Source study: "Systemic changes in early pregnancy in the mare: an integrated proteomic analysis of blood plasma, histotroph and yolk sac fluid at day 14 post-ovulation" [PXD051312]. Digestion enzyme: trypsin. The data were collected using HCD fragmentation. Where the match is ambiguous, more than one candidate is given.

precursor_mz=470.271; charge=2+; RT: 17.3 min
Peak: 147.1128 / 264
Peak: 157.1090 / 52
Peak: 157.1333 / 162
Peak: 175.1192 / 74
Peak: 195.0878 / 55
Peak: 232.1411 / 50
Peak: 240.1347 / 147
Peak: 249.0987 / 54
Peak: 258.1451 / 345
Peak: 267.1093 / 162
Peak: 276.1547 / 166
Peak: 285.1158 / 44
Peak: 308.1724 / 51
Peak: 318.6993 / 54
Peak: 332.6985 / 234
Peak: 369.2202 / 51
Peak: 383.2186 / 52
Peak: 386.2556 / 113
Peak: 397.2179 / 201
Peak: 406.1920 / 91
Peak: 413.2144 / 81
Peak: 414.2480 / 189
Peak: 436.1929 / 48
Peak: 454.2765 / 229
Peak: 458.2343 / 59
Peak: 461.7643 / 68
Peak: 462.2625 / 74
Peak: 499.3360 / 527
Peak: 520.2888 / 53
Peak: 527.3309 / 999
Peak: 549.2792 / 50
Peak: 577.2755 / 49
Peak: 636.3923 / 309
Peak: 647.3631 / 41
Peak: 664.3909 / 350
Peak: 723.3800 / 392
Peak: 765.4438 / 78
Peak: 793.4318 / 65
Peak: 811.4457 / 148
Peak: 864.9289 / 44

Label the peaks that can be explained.
y1 (147.1128) | internal HE-H2O (249.0987) | y2-H2O (258.1451) | internal HE (267.1093) | y2 (276.1547) | b6²⁺ (332.6985) | y7-H2O²⁺ (383.2186) | b7²⁺ (397.2179) | y3 (413.2144) | b4 (414.2480) | a5 (499.3360) | b5 (527.3309) | a6 (636.3923) | b6-NH3 (647.3631) | b6 (664.3909) | b7 (793.4318)

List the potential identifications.
  RTGVIHEK (0.95)

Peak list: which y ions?
y1, y2 and y3.

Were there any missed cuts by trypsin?
Missed cleavages: 1; C-terminal to R1.

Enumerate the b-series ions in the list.
b4, b5, b6 and b7.

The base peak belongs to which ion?
m/z 527.3309, ion b5, the first 5 residues (RTGVI), charge 1+.